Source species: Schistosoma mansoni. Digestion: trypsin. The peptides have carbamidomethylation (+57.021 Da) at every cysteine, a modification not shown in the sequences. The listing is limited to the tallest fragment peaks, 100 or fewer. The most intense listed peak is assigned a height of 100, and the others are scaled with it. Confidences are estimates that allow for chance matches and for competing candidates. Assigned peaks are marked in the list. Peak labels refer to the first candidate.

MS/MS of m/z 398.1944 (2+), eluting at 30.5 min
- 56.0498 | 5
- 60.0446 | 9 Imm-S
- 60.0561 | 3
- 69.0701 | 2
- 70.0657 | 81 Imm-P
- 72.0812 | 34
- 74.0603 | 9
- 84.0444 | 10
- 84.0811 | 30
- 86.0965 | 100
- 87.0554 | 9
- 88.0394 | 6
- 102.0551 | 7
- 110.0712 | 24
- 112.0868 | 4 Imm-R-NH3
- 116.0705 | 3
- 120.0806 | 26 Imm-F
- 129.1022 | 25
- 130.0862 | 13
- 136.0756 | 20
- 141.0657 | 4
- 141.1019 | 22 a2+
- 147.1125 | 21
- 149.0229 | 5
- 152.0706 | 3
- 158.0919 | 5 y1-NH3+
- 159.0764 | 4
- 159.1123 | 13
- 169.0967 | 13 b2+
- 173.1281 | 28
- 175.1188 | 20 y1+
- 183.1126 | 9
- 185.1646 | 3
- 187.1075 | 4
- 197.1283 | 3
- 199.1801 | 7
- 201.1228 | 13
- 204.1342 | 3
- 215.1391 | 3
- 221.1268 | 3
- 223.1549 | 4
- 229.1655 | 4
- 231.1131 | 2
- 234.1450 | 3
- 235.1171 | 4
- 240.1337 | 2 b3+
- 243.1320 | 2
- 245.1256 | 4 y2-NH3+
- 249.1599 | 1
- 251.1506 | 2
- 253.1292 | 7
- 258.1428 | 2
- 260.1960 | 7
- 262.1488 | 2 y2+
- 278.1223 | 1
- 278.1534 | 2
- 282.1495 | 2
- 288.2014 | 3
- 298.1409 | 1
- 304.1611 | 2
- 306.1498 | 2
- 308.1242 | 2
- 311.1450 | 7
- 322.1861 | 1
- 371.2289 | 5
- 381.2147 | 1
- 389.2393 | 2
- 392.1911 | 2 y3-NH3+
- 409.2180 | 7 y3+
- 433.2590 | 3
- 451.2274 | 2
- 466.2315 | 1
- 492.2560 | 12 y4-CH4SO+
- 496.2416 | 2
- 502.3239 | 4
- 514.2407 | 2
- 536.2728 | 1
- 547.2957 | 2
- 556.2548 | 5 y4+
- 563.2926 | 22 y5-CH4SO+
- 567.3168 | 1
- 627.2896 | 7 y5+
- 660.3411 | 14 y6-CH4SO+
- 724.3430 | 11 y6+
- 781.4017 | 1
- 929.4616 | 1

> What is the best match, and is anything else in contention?
1) APAM[+15.9949]FSR [99%]

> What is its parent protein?
Small ribosomal subunit protein eS1 (G4M051), residues 35 to 41.

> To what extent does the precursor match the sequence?
The calculated m/z equals 398.1945; accordingly, the error equals -0.3 ppm.

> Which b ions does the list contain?
b2 and b3.

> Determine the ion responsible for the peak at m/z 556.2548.
The m/z 556.2548 peak is y4+, meaning the last 4 residues (MFSR), charge 1+.